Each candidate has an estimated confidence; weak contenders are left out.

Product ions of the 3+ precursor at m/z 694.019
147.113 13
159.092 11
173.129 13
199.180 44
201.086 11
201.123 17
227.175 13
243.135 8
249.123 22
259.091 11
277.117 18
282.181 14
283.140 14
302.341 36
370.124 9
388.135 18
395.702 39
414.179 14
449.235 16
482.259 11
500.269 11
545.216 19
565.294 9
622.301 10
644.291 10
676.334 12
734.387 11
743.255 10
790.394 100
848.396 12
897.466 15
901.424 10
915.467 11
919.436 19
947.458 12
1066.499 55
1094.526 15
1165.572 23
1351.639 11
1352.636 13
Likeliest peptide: LSVAELTNSVFEPANMMVK (0.90)
Modified residues: none; Molecular formula: C91H150N22O29S2; Intensity explained: 63%; Bonds covered: 8 of 18; Source protein: Tubulin alpha chain (QR46_0176, A0A132P0L0); Protein positions: 293-311; Organism: Giardia duodenalis; Neutral mass: 2079.035 Da
Peak identities:
- 147.113: y1
- 173.129: a2
- 201.086: internal AE
- 201.123: b2
- 243.135: internal EL
- 249.123: internal FE-28
- 277.117: internal FE
- 282.181: b3-18
- 283.140: internal PAN
- 395.702: y7^2
- 414.179: internal PANM
- 482.259: b5-18
- 500.269: b5
- 545.216: internal PANMM
- 622.301: y5
- 644.291: internal PANMMV
- 790.394: y7
- 897.466: b9-18
- 901.424: y8-18
- 919.436: y8
- 1066.499: y9
- 1165.572: y10

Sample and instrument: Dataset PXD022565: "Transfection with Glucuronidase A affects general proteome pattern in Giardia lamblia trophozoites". Sample organism: Giardia duodenalis assemblage B. Recorded for this sample: strain: WBC6; material: trophozoites; genotype: wild type (untransfected); medium: modified TYI-S-33. Digestion protease: trypsin. Mass spectrometer Q Exactive HF, fragmentation HCD.